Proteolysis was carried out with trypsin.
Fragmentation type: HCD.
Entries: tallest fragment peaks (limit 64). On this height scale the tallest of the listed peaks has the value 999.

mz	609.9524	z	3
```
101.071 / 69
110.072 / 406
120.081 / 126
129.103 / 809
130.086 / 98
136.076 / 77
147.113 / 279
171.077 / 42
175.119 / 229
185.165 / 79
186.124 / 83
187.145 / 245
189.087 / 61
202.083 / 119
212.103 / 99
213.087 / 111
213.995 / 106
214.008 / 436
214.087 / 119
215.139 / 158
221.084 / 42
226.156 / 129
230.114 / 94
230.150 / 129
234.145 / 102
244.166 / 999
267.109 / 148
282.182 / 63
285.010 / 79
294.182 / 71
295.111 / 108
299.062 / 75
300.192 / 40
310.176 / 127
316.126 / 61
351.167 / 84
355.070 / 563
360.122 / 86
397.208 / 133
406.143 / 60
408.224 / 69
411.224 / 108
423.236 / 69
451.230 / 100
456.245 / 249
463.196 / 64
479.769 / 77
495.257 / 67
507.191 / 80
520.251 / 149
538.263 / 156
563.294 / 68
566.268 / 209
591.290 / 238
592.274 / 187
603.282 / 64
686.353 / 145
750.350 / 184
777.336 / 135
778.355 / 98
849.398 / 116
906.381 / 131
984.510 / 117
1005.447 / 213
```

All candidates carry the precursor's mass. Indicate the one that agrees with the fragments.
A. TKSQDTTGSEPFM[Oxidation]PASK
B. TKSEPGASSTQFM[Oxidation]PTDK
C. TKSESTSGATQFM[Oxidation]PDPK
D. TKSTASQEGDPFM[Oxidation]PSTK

Answer: C, TKSESTSGATQFM[Oxidation]PDPK. Counting the matched b and y ions gives 3 for A, 2 for B, 8 for C and 3 for D.

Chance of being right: 99%
Matched peaks: Imm-Q at 101.071, Imm-F at 120.081, y1-18 at 129.103, y1-17 at 130.086, y1 at 147.113, internal-GAT-18 at 212.103, y2-18 at 226.156, internal-GAT at 230.114, b2 at 230.150, y2 at 244.166, internal-M[Oxidation]PD at 360.122, y4 at 456.245, internal-FM[Oxidation]PD at 507.191, y5 at 603.282, y6-64 at 686.353, y6 at 750.350, b8 at 778.355, b9 at 849.398